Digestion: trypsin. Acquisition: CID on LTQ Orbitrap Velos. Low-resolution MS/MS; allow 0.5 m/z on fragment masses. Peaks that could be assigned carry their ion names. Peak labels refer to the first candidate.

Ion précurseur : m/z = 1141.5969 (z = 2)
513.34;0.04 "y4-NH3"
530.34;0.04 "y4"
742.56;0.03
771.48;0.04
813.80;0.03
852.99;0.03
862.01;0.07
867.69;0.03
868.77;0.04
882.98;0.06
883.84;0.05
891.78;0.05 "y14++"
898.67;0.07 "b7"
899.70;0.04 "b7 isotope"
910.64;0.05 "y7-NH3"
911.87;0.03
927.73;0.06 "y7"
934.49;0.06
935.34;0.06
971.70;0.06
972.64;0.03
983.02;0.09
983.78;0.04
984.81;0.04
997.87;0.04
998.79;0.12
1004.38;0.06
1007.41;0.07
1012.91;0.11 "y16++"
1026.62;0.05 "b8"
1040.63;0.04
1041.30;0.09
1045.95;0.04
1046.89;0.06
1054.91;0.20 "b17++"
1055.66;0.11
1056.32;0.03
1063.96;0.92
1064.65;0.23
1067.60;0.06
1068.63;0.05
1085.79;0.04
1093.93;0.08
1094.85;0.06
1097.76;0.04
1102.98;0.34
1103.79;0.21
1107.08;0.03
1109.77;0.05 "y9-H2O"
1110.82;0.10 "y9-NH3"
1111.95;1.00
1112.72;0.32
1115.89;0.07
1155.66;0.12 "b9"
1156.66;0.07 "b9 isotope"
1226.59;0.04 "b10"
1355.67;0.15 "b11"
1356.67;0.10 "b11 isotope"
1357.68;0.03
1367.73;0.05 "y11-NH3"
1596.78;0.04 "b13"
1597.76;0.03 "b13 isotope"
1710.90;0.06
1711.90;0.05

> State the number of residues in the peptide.
It contains 18 residues.

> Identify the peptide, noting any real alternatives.
[+42.0106]-SELEQLRQEAEQLRNQIR, probability 0.99

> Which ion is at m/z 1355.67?
Ion: b11. m/z: 1355.67. Corresponds to the first 11 residues (SELEQLRQEAE), charge 1+.

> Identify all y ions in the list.
y4, y7, y14 and y16.